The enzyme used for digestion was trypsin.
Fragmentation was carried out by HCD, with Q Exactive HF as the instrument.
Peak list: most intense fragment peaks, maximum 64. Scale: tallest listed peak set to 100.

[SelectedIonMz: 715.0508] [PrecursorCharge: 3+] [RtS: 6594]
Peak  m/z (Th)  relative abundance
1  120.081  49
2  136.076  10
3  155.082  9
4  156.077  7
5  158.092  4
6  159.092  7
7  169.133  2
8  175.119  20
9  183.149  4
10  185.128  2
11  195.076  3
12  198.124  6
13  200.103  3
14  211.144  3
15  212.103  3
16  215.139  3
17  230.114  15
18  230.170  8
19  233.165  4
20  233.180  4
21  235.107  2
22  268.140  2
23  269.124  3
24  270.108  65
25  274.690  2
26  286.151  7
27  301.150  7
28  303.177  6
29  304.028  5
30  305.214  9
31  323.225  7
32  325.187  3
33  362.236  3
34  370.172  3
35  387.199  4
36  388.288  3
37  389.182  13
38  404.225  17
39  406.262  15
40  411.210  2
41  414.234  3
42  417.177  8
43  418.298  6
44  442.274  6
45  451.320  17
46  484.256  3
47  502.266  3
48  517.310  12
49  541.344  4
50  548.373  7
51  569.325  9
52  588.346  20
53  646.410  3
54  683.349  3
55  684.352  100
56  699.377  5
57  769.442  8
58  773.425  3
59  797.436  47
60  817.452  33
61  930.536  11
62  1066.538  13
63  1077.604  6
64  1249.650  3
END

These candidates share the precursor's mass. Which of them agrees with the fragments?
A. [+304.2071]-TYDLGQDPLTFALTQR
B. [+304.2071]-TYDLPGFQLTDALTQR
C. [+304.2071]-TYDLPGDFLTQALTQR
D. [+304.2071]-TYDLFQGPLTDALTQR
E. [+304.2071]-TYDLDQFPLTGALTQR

Option C: [+304.2071]-TYDLPGDFLTQALTQR.

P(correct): 0.99
Peak labels: y1 at 175.119; y2 at 303.177; y3 at 404.225; y4 at 517.310; y5 at 588.346; y7 at 817.452; y8 at 930.536; y9 at 1077.604; y11 at 1249.650; b1 at 406.262; b2 at 569.325; b3 at 684.352; b4 at 797.436; b7 at 1066.538; y1-17 at 158.092; y2-17 at 286.151; y3-17 at 387.199; y6-17 at 699.377; a4 at 769.442; int PG at 155.082; int LP-28 at 183.149; int AL at 185.128; int QA at 200.103; int LP at 211.144; int TQ-18 at 212.103; int LT at 215.139; int TQ at 230.114; int PGD at 270.108; int TQA at 301.150; int LTQA at 414.234; int PGDF at 417.177; immonium F at 120.081; immonium Y at 136.076; cleaved tag at 305.214